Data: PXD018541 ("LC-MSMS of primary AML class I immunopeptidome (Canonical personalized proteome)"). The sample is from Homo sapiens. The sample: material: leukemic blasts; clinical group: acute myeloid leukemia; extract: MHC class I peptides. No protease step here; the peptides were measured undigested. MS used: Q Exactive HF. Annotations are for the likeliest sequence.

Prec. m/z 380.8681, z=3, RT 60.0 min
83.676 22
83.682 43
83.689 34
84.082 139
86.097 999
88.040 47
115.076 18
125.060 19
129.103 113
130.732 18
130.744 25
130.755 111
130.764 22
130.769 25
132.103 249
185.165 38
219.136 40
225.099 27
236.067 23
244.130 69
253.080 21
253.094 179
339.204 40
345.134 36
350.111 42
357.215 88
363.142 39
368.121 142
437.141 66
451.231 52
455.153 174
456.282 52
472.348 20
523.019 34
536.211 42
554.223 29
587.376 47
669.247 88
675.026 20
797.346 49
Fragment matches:
  132.10 y1 +I
  472.35 y4 +KIV
  587.38 y5 +D
  253.09 b2 +DH
  368.12 b3 +D
  455.15 b4 +S
  554.22 b5 +V
  669.25 b6 +D
  797.35 b7 +K
  350.11 b3-18
  437.14 b4-18
  536.21 b5-18
  88.04 a1
  225.10 a2
  244.13 internal DK
  357.22 internal DKI
  456.28 internal VDKI
  84.08 imm. K-17
  86.10 imm. L/I
Peptide: DHDSVDKIVI [99%]
Modifications: none | Molecular formula: C49H81N13O18 | Monoisotopic mass: 1139.5823 Da | Mass error: +0.2 ppm | Backbone bonds with an ion: 7 of 9 | Neutral mass: 1139.582 Da